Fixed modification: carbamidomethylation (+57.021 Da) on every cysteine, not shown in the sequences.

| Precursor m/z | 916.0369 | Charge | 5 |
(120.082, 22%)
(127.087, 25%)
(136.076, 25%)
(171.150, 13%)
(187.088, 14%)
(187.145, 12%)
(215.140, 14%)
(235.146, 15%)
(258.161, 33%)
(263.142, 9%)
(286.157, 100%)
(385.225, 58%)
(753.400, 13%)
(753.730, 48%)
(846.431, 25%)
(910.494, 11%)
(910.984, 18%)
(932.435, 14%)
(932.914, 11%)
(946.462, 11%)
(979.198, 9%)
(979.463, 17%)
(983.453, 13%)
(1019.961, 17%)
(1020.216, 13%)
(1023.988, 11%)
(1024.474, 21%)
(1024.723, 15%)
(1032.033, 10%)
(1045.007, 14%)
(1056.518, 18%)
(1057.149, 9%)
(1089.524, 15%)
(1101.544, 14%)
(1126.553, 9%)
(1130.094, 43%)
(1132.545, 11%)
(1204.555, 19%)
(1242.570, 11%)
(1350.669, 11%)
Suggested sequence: VWVVYGFNGCEVDDVHYYDPVQDKWTQVETFGVRPSER
Assignment confidence: 90%
Mass error: +5.5 ppm
Share of listed intensity explained: 64%
Precursor neutral mass: 4575.148 Da
Order taken from the database: V1-W2, V4-F7, G9-D14, Y17-D19, P20-V21, Q22-D23, T26-R38
Marked peaks:
286.16: b2
385.23: b3
753.73: y19+++
1130.09: y19++
258.16: a2
846.43: y14++
136.08: Y immonium
120.08: F immonium
1024.47: b25+++
1204.56: y30+++
979.46: y24+++
235.15: int VY-CO
753.40: y13++
910.49: y15++
1242.57: y31+++
1350.67: y22++
946.46: y23+++
1032.03: y17++
263.14: int VY

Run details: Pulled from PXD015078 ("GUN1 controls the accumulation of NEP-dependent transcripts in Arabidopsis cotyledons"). The sample derives from Arabidopsis thaliana. Soluble protein extracts from 6-day-old seedlings grown on plates with or without the plastid translation inhibitor lincomycin were analysed by DDA proteomics to find chloroplast transit peptide fragments. Wild type and gun1 mutants were compared; the runs here are wild type (Col-0) only. Sample conditions: strain: Col-0; genotype: wild type; material: seedlings (cotyledons); treatment: lincomycin; time: 6 days after sowing; extract: soluble protein fraction. Digestion: trypsin. Spectra were acquired on Q Exactive.